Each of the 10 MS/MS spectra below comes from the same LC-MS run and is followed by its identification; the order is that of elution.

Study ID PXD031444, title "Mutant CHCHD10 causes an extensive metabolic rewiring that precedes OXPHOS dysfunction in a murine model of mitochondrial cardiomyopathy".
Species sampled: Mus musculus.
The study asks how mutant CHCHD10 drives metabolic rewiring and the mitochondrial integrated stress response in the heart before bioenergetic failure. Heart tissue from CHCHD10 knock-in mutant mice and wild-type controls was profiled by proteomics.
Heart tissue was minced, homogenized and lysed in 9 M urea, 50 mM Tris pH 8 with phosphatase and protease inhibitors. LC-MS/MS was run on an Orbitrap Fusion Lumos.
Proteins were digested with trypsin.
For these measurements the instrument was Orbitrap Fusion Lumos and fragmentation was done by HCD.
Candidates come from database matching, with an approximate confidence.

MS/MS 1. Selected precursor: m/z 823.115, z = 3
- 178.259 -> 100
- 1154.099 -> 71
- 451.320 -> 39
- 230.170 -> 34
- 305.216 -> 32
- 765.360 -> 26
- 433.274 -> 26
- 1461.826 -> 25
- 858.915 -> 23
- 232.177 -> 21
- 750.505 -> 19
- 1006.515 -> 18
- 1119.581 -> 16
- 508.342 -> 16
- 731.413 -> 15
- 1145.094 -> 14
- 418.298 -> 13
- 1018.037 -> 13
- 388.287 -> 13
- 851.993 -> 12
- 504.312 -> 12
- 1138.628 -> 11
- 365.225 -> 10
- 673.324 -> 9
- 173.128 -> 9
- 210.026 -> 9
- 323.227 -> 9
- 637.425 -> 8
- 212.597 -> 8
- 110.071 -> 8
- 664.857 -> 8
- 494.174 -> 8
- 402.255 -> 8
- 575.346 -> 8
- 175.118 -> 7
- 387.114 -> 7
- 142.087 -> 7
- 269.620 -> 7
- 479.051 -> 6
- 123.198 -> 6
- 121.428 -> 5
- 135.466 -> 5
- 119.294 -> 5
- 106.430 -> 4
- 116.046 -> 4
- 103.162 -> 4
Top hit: [TMTpro]-QAASSQEPSELEELRGK[TMTpro] (fairly high, 90%)
Mods: a TMTpro tag on the N-terminus and a TMTpro tag on K17
Molecular formula: C92[13C]14H177N25[15N]4O37
Organism: Mus musculus
Observed mass: 2466.323 Da
Fragment ions:
- 305.22: whole tag
- 433.27: b1
- 451.32: y1
- 504.31: b2
- 508.34: y2
- 575.35: b3
- 731.41: y10++
- 1006.52: b7
- 1018.04: y16++
- 1461.83: y10

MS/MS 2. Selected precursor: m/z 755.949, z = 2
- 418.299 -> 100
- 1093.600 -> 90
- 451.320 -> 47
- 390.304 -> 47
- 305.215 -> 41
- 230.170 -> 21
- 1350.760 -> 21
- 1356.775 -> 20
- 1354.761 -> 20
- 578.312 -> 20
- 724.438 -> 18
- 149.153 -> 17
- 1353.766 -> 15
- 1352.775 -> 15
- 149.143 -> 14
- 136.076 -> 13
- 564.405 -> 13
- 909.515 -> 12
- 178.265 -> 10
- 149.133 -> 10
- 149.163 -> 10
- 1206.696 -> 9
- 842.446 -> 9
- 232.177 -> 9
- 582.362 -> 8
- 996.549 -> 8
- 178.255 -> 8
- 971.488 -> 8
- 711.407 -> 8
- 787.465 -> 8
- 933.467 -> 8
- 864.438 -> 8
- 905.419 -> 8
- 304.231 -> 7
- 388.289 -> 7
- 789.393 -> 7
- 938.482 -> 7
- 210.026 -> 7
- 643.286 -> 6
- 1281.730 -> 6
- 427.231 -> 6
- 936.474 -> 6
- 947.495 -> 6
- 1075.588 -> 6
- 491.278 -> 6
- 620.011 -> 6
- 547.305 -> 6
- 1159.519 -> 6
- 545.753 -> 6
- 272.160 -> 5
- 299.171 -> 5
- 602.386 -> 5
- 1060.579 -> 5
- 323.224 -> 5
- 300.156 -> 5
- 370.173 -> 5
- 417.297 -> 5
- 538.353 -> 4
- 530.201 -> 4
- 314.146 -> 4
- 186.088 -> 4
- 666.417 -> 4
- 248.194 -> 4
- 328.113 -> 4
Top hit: [TMTpro]-LPSGQC[Carbamidomethyl]LK[TMTpro] (high, 99%)
Mods: a TMTpro tag on the N-terminus, carbamidomethylation on C6 and a TMTpro tag on K8
Molecular formula: C54[13C]14H117N13[15N]4O18S
Organism: Mus musculus
Observed mass: 1509.883 Da
Fragment ions:
- 186.09: GQ internal
- 305.22: whole tag
- 370.17: PSGQ internal
- 390.30: a1
- 418.30: b1
- 451.32: y1
- 530.20: PSGQC[Carbamidomethyl] internal
- 547.31: y7++
- 564.41: y2
- 602.39: b3
- 643.29: PSGQC[Carbamidomethyl]L internal
- 724.44: y3
- 787.47: b5
- 909.52: y5
- 947.50: b6
- 996.55: y6
- 1060.58: b7
- 1075.59: y7-H2O
- 1093.60: y7

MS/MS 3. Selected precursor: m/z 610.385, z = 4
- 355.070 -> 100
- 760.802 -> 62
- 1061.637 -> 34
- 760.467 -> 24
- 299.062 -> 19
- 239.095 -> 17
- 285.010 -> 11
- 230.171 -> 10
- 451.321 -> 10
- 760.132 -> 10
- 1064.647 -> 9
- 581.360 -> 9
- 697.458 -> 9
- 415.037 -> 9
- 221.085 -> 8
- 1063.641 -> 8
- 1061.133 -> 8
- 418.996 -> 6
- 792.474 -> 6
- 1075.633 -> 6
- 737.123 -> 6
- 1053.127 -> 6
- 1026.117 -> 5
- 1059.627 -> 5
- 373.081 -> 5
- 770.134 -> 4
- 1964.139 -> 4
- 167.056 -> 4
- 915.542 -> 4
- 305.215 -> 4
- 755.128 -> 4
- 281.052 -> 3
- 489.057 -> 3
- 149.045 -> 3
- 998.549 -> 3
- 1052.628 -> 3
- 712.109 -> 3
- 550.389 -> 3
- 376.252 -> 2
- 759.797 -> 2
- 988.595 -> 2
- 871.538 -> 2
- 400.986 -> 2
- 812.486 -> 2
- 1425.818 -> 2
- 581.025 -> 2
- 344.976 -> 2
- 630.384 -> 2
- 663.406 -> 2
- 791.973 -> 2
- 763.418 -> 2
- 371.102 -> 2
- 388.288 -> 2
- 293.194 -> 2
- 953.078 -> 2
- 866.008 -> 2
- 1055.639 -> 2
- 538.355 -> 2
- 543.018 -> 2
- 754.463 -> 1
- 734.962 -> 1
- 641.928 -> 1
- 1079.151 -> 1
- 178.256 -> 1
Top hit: [TMTpro]-ASIK[TMTpro]K[TMTpro]GEDFVK[TMTpro] (fairly high, 90%)
Mods: a TMTpro tag on the N-terminus, a TMTpro tag on K4, a TMTpro tag on K5 and a TMTpro tag on K11
Molecular formula: C87[13C]28H192N18[15N]8O29
Organism: Mus musculus
Observed mass: 2437.511 Da
Fragment ions:
- 305.22: whole tag
- 376.25: b1
- 451.32: y1
- 543.02: b7+++
- 550.39: y2
- 581.36: b8+++
- 630.38: b9+++
- 663.41: b10+++
- 697.46: y3
- 812.49: y4
- 871.54: b8++
- 998.55: y6

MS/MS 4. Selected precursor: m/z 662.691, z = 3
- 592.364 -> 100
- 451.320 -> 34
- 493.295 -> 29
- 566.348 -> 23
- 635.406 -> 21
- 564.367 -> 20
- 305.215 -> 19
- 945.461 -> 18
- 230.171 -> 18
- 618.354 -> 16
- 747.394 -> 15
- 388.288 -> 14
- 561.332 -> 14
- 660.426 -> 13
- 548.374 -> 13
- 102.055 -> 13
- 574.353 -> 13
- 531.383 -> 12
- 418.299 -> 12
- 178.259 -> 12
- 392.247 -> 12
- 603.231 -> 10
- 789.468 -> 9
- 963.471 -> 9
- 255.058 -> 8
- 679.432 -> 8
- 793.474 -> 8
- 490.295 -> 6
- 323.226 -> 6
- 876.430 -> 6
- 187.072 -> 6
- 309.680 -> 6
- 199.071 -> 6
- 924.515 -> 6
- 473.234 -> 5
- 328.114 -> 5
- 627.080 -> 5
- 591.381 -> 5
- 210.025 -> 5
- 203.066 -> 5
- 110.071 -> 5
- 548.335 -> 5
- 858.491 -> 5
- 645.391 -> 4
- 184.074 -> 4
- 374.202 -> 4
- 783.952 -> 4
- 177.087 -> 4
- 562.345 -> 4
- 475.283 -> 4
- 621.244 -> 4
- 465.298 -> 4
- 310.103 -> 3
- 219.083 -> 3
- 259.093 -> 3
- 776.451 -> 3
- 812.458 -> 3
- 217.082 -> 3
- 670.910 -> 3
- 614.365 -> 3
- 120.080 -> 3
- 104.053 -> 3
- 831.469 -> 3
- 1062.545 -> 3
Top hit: [TMTpro]-ANAGEESVMNLDK[TMTpro] (high, 99%)
Mods: a TMTpro tag on the N-terminus and a TMTpro tag on K13
Molecular formula: C71[13C]14H142N18[15N]4O29S
Organism: Mus musculus
Observed mass: 1985.051 Da
Fragment ions:
- 102.06: imm. E
- 104.05: imm. M
- 305.22: whole tag
- 451.32: y1
- 490.30: b2
- 548.34: y2-H2O
- 561.33: b3
- 566.35: y2
- 618.35: b4
- 679.43: y3
- 747.39: b5
- 776.45: y4-NH3
- 793.47: y4
- 924.52: y5
- 945.46: b7-H2O
- 963.47: b7
- 1062.55: b8

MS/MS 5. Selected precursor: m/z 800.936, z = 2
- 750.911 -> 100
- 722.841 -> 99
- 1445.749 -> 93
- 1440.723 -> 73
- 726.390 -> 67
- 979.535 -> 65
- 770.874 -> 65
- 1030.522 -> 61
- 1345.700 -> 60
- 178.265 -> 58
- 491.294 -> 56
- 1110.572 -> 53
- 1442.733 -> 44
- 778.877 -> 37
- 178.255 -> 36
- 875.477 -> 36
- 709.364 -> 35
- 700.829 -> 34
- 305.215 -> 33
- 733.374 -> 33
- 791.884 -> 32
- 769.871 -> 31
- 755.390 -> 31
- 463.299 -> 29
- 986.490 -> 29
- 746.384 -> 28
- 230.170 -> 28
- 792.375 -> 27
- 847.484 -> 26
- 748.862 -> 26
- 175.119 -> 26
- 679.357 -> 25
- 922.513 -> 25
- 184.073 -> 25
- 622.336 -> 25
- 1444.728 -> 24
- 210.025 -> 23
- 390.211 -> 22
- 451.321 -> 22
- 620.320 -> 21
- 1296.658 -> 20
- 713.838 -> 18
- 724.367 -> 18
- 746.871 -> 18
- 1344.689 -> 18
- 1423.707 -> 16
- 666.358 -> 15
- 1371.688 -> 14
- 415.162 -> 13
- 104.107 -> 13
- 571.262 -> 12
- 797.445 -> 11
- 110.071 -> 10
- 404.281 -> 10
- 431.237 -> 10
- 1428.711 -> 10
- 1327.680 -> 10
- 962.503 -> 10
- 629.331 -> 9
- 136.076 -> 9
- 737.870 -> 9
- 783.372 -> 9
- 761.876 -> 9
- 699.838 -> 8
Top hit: [TMTpro]-WMGPVPPTANAR (high, 99%)
Mods: a TMTpro tag on the N-terminus
Molecular formula: C66[13C]7H114N18[15N]2O18S
Organism: Mus musculus
Observed mass: 1599.857 Da
Fragment ions:
- 175.12: y1
- 305.22: whole tag
- 431.24: y4
- 463.30: a1
- 491.29: b1
- 622.34: b2
- 629.33: y6
- 679.36: b3
- 709.36: y7-NH3
- 726.39: y7
- 847.48: a5
- 875.48: b5
- 922.51: y9
- 962.50: y10-NH3
- 979.54: y10
- 1110.57: y11

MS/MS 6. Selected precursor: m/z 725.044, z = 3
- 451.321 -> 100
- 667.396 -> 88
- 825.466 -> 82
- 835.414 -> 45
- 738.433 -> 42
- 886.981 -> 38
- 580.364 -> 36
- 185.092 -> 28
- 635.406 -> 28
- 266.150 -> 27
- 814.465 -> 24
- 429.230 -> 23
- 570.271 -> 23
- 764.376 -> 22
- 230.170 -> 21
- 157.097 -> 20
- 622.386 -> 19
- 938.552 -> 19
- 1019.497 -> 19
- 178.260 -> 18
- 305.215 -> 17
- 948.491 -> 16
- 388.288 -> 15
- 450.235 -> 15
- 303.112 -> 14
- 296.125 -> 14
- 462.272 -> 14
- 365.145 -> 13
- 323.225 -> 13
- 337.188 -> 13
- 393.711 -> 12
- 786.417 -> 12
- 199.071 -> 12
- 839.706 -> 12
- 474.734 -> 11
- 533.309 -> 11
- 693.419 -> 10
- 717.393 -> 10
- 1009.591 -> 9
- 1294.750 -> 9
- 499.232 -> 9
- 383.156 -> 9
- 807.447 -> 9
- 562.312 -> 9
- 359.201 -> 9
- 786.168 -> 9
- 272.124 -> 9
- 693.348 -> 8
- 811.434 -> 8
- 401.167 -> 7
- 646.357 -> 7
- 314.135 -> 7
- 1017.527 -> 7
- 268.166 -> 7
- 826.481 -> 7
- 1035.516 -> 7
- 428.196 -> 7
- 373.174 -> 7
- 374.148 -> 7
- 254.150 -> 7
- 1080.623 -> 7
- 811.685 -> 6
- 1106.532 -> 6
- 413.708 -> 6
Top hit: [Acetyl]-SSPSPPAPVAC[Carbamidomethyl]AAISASEK[TMTpro] (high, 99%)
Mods: acetylation on the N-terminus, carbamidomethylation on C11 and a TMTpro tag on K19
Molecular formula: C87[13C]7H154N22[15N]2O32S
Organism: Mus musculus
Observed mass: 2172.110 Da
Fragment ions:
- 157.10: SP-CO internal
- 185.09: SP internal
- 199.07: b2-H2O
- 266.15: PPA internal
- 268.17: APV internal
- 272.12: SPS internal
- 296.13: b3-H2O
- 303.11: AC[Carbamidomethyl]A internal
- 305.22: whole tag
- 314.14: b3
- 373.17: a4
- 374.15: AC[Carbamidomethyl]AA internal
- 383.16: b4-H2O
- 401.17: b4
- 428.20: PVAC[Carbamidomethyl] internal
- 450.24: PSPPA internal
- 451.32: y1
- 462.27: PPAPV internal
- 499.23: PVAC[Carbamidomethyl]A internal
- 533.31: PPAPVA internal
- 570.27: PVAC[Carbamidomethyl]AA internal
- 580.36: y2
- 667.40: y3
- 738.43: y4
- 807.45: y5-H2O
- 825.47: y5
- 886.98: y15++
- 938.55: y6
- 1009.59: y7
- 1080.62: y8

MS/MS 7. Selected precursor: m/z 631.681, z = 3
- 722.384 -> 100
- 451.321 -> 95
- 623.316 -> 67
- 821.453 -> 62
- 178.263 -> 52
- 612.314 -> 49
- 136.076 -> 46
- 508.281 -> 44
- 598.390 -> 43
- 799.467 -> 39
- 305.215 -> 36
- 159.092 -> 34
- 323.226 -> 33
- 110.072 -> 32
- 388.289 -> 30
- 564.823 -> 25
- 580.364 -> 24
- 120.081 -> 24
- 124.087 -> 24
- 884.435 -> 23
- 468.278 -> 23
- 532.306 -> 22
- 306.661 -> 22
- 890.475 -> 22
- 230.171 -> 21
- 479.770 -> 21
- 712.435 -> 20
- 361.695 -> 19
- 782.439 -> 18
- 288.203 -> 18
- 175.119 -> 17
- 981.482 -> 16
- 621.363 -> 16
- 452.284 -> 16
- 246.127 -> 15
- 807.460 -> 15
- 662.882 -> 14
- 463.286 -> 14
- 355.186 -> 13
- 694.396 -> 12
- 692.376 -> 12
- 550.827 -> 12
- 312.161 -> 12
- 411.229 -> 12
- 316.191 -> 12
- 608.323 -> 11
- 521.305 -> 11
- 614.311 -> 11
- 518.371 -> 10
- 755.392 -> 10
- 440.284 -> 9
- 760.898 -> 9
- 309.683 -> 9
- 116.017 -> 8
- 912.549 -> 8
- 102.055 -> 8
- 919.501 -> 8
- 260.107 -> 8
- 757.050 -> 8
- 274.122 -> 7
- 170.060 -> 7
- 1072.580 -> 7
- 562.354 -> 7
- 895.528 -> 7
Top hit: [TMTpro]-SAC[Carbamidomethyl]VVC[Carbamidomethyl]LSNFK[TMTpro] (high, 99%)
Mods: a TMTpro tag on the N-terminus, carbamidomethylation on C3, carbamidomethylation on C6 and a TMTpro tag on K11
Molecular formula: C70[13C]14H139N17[15N]4O23S2
Organism: Mus musculus
Observed mass: 1892.021 Da
Fragment ions:
- 120.08: imm. F
- 305.22: whole tag
- 451.32: y1
- 463.29: b2
- 598.39: y2
- 623.32: b3
- 712.44: y3
- 722.38: b4
- 782.44: y4-NH3
- 799.47: y4
- 821.45: b5
- 895.53: y5-NH3
- 912.55: y5
- 981.48: b6
- 1072.58: y6

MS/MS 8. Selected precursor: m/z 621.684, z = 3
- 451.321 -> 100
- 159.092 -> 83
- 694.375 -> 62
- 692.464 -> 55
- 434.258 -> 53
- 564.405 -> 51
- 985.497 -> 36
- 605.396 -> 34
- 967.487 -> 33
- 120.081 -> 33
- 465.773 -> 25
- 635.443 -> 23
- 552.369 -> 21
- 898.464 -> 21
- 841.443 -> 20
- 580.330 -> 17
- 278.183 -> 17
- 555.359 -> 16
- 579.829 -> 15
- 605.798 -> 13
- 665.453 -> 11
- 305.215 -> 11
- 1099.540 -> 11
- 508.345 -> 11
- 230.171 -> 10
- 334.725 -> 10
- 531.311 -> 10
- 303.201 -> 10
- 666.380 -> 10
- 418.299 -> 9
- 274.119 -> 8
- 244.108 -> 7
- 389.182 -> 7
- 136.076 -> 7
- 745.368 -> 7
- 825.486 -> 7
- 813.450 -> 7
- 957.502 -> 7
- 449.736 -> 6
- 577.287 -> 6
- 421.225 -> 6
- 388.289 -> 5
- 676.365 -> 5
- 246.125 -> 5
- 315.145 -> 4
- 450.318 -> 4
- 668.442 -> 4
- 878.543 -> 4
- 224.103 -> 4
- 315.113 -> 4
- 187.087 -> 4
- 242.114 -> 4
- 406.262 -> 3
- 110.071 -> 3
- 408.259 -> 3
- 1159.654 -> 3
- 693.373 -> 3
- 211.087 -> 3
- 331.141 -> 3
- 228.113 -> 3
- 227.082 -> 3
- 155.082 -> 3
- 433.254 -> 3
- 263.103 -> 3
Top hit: [TMTpro]-EPYFGSWGALK[TMTpro] (high, 99%)
Mods: a TMTpro tag on the N-terminus and a TMTpro tag on K11
Molecular formula: C77[13C]14H133N15[15N]4O22
Organism: Mus musculus
Observed mass: 1862.030 Da
Fragment ions:
- 120.08: imm. F
- 136.08: imm. Y
- 159.09: imm. W
- 244.11: WG internal
- 246.13: SW-CO internal
- 274.12: SW internal
- 305.22: whole tag
- 315.15: WGA internal
- 331.14: GSW internal
- 406.26: a1
- 434.26: b1
- 451.32: y1
- 531.31: b2
- 564.41: y2
- 635.44: y3
- 666.38: a3
- 676.37: b3-H2O
- 692.46: y4
- 694.38: b3
- 813.45: a4
- 841.44: b4
- 878.54: y5
- 898.46: b5
- 957.50: a6
- 967.49: b6-H2O
- 985.50: b6

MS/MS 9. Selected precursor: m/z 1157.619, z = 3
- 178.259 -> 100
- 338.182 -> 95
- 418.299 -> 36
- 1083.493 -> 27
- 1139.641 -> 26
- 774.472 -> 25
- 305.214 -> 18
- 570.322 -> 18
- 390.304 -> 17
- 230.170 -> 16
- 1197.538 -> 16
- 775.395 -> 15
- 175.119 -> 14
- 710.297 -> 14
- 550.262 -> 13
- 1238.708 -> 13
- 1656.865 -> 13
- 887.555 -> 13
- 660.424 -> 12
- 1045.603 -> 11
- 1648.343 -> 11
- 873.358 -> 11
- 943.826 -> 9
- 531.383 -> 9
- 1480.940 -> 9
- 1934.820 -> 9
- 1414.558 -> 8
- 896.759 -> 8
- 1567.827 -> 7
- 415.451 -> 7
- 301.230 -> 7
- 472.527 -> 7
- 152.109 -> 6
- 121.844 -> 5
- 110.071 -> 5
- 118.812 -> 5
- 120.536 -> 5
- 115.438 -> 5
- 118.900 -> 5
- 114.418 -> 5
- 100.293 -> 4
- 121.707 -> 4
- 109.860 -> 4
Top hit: [TMTpro]-IIENLHDVAYK[TMTpro]NALANPLYC[Carbamidomethyl]PDYR (high, 99%)
Mods: a TMTpro tag on the N-terminus, a TMTpro tag on K11 and carbamidomethylation on C20
Molecular formula: C145[13C]14H246N36[15N]4O44S
Organism: Mus musculus
Observed mass: 3469.835 Da
Fragment ions:
- 110.07: imm. H
- 175.12: y1
- 305.21: whole tag
- 338.18: y2
- 390.30: a1
- 418.30: b1
- 531.38: b2
- 550.26: y4
- 570.32: b7++
- 660.42: b3
- 710.30: y5
- 774.47: b4
- 873.36: y6
- 887.56: b5
- 1045.60: b13++
- 1083.49: y8
- 1139.64: b7
- 1197.54: y9
- 1238.71: b8

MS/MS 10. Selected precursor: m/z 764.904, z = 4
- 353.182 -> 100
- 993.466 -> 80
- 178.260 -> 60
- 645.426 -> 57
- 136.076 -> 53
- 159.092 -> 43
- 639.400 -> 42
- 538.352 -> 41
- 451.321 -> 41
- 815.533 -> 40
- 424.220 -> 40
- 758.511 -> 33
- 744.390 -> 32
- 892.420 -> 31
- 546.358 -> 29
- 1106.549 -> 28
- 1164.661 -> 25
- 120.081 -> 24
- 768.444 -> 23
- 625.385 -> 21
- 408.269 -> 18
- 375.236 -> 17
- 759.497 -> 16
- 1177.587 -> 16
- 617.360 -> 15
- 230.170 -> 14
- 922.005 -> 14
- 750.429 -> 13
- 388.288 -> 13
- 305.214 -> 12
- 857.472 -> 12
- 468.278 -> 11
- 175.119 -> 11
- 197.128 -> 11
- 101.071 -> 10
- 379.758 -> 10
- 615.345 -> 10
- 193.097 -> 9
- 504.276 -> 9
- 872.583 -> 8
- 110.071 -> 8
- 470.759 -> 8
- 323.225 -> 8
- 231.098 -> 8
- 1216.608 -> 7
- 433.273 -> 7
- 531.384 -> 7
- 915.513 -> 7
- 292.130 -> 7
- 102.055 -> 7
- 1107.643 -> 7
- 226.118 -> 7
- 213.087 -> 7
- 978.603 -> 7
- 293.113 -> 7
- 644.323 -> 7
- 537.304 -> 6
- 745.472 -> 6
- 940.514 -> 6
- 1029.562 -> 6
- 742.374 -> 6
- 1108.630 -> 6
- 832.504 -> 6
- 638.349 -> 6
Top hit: [TMTpro]-YFEITEEPPFVHYLNTFSSK[TMTpro] (fairly high, 90%)
Mods: a TMTpro tag on the N-terminus and a TMTpro tag on K20
Molecular formula: C133[13C]14H212N26[15N]4O40
Organism: Mus musculus
Observed mass: 3055.587 Da
Fragment ions:
- 102.06: imm. E
- 110.07: imm. H
- 120.08: imm. F
- 136.08: imm. Y
- 305.21: whole tag
- 451.32: y1
- 468.28: b1
- 538.35: y2
- 615.35: b2
- 625.39: y3
- 644.32: PFVHY internal
- 744.39: b3
- 857.47: b4
- 940.51: b5-H2O
- 1216.61: b7
Probably mixed in: [TMTpro]-GALVLGYEGWLAGYQM[Oxidation]NFETSK[TMTpro], 4+, precursor 765.40. Ions: b2 433.27, b3 546.36, y3 639.40, b4 645.43, b5 758.51, y4 768.44, b6 815.53, y5 915.51, y6 1029.56, b8 1107.64, b9 1164.66